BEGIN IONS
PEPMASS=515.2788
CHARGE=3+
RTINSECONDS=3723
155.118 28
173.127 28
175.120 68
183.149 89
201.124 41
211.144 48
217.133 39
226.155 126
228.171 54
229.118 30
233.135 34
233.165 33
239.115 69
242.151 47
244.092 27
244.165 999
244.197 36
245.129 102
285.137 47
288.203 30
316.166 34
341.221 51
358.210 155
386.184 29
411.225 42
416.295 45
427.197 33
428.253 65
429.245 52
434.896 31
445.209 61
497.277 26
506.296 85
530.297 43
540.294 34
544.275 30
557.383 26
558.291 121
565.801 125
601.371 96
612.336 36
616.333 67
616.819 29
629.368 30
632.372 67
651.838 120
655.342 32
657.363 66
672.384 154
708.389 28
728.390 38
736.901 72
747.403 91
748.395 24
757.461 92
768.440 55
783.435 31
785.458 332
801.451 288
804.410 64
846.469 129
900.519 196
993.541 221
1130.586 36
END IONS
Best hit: AGIATHFVDSEKLR
Estimated confidence: confident, 99%
Modifications: none
Elemental formula: C68H110N20O21
Precursor mass error: -0.6 ppm
Bonds covered: 12 of 13
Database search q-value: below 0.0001
Order not fixed by the main ion series: S10-E11
Ion assignments: 993.54 y8, 846.47 y7, 565.80 y9^2+, 651.84 y11^2+, 747.40 y6, 736.90 y13^2+, 175.12 y1, 616.33 y10^2+, 632.37 y5, 242.15 b3, 416.30 y3, 728.39 y13-NH3^2+, 1130.59 y9, 288.20 y2, 386.18 int. THF, 708.39 y12^2+, 497.28 y8^2+
Probable co-eluting peptide: KVEAPFIPK [z=2] - 228.17 b2, 244.17 y2, 428.25 b4, 601.37 y5, 785.46 b7, 801.45 y7, 900.52 y8

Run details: organism=Mus musculus. Digestion protease: trypsin. The peptide ions were fragmented by HCD; the mass spectrometer was Orbitrap Exploris 480.